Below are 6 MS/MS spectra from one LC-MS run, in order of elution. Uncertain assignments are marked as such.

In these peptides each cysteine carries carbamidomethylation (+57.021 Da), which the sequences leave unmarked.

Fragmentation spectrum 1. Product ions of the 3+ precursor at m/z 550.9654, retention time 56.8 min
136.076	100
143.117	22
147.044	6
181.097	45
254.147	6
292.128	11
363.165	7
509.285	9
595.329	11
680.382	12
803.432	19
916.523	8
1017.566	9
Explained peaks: 803.432 (y5) | 916.523 (y6) | 1017.566 (y7) | 509.285 (y7²⁺) | 595.329 (y9²⁺) | 680.382 (y11²⁺) | 292.128 (b2) | 363.165 (b3) | 136.076 (imm(Y))
Sequences that fit:
#1 YQAVTATLEEK[+114.0429]RK - very high, 98%
Calculated monoisotopic mass: 1649.8737 Da; Mass error: +0.4 ppm; Observed mass: 1649.874 Da

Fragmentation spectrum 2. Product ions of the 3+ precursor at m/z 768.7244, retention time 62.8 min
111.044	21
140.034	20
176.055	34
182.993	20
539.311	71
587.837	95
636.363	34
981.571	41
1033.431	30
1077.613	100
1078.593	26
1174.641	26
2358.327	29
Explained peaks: 1077.613 (y9) | 539.311 (y9²⁺) | 587.837 (y10²⁺) | 636.363 (y11²⁺) | 1033.431 (b9)
Sequences that fit:
#1 TDSREDEISPPPPNPVVK[+114.0429]GR - low, 60%
Observed mass: 2303.151 Da

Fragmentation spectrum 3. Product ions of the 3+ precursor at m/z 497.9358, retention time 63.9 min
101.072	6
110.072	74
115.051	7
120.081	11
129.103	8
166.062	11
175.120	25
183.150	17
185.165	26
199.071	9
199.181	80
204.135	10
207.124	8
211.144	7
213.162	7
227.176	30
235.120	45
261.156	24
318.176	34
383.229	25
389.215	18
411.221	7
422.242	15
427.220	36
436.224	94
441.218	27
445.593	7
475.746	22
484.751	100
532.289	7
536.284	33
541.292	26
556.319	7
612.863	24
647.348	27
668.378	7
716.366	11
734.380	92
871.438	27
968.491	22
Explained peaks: 175.120 (y1) | 647.348 (y4) | 734.380 (y5) | 871.438 (y6) | 436.224 (y6²⁺) | 968.491 (y7) | 484.751 (y7²⁺) | 541.292 (y8²⁺) | 199.071 (b2) | 411.221 (b4) | 716.366 (y5-H2O) | 427.220 (y6-H2O²⁺) | 475.746 (y7-H2O²⁺) | 532.289 (y8-H2O²⁺) | 383.229 (a4) | 183.150 (internal LP-CO) | 185.165 (internal LV-CO) | 207.124 (internal PH-CO) | 211.144 (internal LP) | 213.162 (internal LV) | 235.120 (internal PH) | 101.072 (imm(Q)) | 110.072 (imm(H))
Sequences that fit:
#1 [-17.0265]-QSLVLPHSTK[+114.0429]ER - very high, 99%
Calculated monoisotopic mass: 1490.7841 Da; Mass error: +1.0 ppm; Species: Homo sapiens; Observed mass: 1490.786 Da

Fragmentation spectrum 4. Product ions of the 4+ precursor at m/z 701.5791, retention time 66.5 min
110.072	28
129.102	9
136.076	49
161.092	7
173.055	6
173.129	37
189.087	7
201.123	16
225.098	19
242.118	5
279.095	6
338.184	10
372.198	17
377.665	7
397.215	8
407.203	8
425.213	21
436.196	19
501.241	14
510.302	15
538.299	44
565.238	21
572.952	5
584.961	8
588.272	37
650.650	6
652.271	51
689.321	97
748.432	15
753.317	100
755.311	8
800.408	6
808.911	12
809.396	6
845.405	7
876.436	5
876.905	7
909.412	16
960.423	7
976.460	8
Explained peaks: 436.196 (y3) | 565.238 (y4) | 652.271 (y5) | 753.317 (y6) | 909.412 (y8) | 201.123 (b2) | 425.213 (b4) | 538.299 (b5) | 748.432 (b7) | 808.911 (b14²⁺) | 976.460 (b17²⁺) | 372.198 (y3-CH4SO) | 501.241 (y4-CH4SO) | 588.272 (y5-CH4SO) | 689.321 (y6-CH4SO) | 845.405 (y8-CH4SO) | 407.203 (b4-H2O) | 173.129 (a2) | 397.215 (a4) | 510.302 (a5) | 161.092 (internal TS-CO) | 173.055 (internal DG) | 189.087 (internal TS) | 225.098 (internal SH) | 279.095 (internal YD) | 338.184 (internal LSH) | 110.072 (imm(H)) | 136.076 (imm(Y))
Sequences that fit:
#1 SLSHLPLHSSK[+114.0429]EDAYDGVTSENM[+15.9949]R - high, 90%
Calculated monoisotopic mass: 2802.2879 Da; Mass error: -0.2 ppm; Species: Homo sapiens; Observed mass: 2802.287 Da

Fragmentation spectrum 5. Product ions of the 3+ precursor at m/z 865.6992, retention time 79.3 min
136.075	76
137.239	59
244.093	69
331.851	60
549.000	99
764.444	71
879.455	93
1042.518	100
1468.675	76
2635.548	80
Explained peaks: 764.444 (y5) | 879.455 (y6) | 1042.518 (y7) | 244.093 (b2) | 136.075 (imm(Y))
Sequences that fit:
#1 DQEEEM[+15.9949]DYAPDDVYDYK[+114.0429]IAR - low, 60%
Observed mass: 2594.076 Da

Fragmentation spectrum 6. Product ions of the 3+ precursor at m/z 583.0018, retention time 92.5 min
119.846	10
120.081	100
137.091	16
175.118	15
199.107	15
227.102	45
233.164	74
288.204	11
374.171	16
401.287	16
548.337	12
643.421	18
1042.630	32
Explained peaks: 175.118 (y1) | 288.204 (y2) | 401.287 (y3) | 643.421 (y4) | 1042.630 (y8) | 548.337 (y9-H2O²⁺) | 233.164 (a2) | 199.107 (internal PE-CO) | 227.102 (internal PE) | 374.171 (internal PEF) | 120.081 (imm(F))
Sequences that fit:
#1 FLPEFAGTQLK[+114.0429]ILR - high, 90%
Calculated monoisotopic mass: 1745.9828 Da; Mass error: +0.4 ppm; Species: Homo sapiens; Observed mass: 1745.984 Da

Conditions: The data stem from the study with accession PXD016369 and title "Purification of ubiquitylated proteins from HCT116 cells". The sample material stems from Homo sapiens. Recorded for this sample: strain: HCT116; material: cells; health: colon carcinoma; treatment: untreated; dose: 0 M; time: 0 min; extract: di-Gly peptide enrichment of TUBE-captured ubiquitylated proteins. Digested with trypsin. Note that the instrument was Q Exactive.